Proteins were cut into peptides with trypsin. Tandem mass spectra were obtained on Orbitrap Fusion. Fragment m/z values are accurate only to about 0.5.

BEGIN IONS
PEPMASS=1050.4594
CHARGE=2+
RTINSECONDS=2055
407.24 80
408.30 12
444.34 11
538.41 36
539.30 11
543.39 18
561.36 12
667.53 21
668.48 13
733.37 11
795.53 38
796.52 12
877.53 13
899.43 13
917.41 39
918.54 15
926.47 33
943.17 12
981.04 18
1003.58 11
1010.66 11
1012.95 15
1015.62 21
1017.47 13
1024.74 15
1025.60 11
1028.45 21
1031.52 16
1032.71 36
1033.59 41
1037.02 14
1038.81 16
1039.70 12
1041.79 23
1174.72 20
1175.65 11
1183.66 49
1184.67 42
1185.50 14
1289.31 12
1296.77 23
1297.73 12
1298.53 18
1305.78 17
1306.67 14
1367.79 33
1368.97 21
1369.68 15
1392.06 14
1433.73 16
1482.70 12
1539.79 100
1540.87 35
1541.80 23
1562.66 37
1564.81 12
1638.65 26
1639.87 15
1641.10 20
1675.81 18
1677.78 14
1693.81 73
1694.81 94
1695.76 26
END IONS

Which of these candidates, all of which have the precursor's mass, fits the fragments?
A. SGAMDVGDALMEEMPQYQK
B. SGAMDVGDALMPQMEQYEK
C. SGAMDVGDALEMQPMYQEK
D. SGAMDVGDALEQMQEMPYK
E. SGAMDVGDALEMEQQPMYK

Best fit: D

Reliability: 99%
Peaks accounted for:
407.24	y3
408.30	y3 M+1
444.34	b5-H2O
538.41	y4
539.30	y4 M+1
543.39	b6-H2O
561.36	b6
667.53	y5
733.37	b8
795.53	y6
796.52	y6 M+1
877.53	y15++
899.43	b10-H2O
917.41	b10
918.54	b10 M+1
926.47	y7
943.17	y16++
1028.45	b11-H2O
1041.79	prec-H2O++
1174.72	b12
1175.65	b12 M+1
1183.66	y9
1184.67	y9 M+1
1296.77	y10
1297.73	y10 M+1
1305.78	b13
1306.67	b13 M+1
1367.79	y11
1368.97	y11 M+1
1433.73	b14
1482.70	y12
1539.79	y13
1540.87	y13 M+1
1562.66	b15
1638.65	y14
1675.81	b16-H2O
1693.81	b16
1694.81	b16 M+1